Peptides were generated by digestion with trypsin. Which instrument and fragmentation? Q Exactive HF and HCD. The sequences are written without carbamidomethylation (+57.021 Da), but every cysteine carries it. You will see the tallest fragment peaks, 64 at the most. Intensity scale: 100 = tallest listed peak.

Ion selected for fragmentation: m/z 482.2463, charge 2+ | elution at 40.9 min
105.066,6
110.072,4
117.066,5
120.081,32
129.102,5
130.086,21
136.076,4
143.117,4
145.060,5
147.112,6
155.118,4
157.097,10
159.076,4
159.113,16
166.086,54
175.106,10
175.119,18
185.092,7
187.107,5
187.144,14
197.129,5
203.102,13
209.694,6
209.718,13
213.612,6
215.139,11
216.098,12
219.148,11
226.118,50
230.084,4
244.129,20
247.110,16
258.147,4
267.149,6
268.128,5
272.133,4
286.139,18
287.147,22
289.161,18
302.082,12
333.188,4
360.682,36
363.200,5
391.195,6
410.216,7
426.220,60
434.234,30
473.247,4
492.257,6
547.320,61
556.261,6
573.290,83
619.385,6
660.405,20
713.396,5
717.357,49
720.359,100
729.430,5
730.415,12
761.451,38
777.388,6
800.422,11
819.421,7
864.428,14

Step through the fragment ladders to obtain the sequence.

The precursor has m/z 482.2463 and charge 2+, which gives a neutral mass of 962.478 Da.

y ions read from the C-terminal end; the starting point is water plus a proton (19.018):
y1 175.119: +156.101 = R
y2 289.161: +114.042 = N
y3 426.220: +137.059 = H
y4 573.290: +147.070 = F
y5 720.359: +147.069 = F
y6 819.421: +99.062 = V
From the last y ion up to MH+: 144.06 = maybe G + S; order not shown

b fragments, read from the N-terminus, starting with one proton (1.007):
b2 145.060: +144.053 = maybe G + S; order not shown
b3 244.129: +99.069 = V
b4 391.195: +147.066 = F

Together the steps give [gap 144.053]VFFHNR, with each open stretch written as its mass.

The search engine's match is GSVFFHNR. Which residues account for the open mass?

144.053: GS, 144.053 by calculation
Peptide mass: 962.472 Da (calculated).

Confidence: 90%
Labelled peaks: y1 175.119; y2 289.161; y3 426.220; y4 573.290; y4++ 287.147; y5 720.359; y5++ 360.682; y6 819.421; y6++ 410.216; b2 145.060; b3 244.129; b4 391.195; y2-NH3 272.133; y4-NH3 556.261; b3-H2O 226.118; a2 117.066; a4 363.200; internal SV-CO 159.113; internal SV 187.107; immonium H 110.072; immonium F 120.081